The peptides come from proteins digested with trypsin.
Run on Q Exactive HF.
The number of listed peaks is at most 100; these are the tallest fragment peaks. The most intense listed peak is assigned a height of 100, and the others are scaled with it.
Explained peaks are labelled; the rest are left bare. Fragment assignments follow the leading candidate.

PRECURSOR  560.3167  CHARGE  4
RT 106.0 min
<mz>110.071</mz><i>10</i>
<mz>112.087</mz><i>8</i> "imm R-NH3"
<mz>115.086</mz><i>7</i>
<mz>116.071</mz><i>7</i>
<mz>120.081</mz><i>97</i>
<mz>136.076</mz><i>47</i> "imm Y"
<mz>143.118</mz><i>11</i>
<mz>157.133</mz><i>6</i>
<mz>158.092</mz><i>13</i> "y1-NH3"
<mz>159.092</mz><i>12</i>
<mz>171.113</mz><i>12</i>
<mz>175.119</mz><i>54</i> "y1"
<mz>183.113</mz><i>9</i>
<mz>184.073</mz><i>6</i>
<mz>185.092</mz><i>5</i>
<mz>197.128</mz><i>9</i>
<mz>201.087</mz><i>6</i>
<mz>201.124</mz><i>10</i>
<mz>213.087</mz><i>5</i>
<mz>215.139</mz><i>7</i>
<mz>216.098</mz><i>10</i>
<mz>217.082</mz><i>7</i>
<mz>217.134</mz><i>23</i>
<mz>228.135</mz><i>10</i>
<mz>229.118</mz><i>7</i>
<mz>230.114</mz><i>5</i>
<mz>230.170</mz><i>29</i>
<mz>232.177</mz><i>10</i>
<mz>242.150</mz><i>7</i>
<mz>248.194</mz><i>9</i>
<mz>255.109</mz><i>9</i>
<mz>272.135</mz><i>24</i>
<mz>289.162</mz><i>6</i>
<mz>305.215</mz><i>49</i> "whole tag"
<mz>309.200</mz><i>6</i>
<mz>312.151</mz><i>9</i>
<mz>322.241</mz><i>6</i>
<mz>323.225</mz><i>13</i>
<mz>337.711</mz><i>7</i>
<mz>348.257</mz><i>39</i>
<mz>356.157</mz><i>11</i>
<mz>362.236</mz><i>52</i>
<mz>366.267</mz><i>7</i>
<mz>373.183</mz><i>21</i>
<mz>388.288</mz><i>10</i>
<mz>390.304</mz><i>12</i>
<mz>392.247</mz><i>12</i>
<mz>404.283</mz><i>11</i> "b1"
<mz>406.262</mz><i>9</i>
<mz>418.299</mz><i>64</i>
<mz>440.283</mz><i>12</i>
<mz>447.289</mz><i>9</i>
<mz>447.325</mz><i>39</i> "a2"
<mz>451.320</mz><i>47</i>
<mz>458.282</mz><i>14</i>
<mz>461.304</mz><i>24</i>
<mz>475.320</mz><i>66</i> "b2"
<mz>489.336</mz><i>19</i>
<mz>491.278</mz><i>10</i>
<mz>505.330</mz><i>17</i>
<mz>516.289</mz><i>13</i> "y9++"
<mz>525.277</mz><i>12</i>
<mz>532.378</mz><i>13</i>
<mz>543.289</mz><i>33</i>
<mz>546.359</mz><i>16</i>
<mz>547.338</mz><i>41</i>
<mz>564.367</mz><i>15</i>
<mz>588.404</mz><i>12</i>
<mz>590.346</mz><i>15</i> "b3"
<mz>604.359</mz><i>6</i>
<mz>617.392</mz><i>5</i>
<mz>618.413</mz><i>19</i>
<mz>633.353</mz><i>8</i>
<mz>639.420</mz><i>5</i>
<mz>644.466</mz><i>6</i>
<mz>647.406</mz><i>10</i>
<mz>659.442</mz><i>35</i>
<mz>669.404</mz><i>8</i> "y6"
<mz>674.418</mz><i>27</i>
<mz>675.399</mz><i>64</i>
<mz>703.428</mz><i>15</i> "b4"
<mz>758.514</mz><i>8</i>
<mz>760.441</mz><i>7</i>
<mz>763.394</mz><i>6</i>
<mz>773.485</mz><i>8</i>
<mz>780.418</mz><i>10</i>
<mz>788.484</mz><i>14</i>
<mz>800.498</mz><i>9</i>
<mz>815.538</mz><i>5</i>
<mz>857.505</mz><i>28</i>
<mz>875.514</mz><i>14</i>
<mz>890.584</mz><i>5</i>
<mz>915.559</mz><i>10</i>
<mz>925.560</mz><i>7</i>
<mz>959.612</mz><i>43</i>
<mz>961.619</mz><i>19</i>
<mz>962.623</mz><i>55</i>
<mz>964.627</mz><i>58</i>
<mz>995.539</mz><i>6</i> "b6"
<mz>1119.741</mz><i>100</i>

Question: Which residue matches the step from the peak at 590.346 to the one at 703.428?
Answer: For a gap of 113.082, the match is leucine or isoleucine (L/I), with residue mass 113.084.

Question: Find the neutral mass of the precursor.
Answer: 2237.238 Da, found by subtracting 1.00728 from the m/z and multiplying the difference by 4.

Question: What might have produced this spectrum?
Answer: [TMTpro]-VADLYELVQYAGNIIPR, probability 99%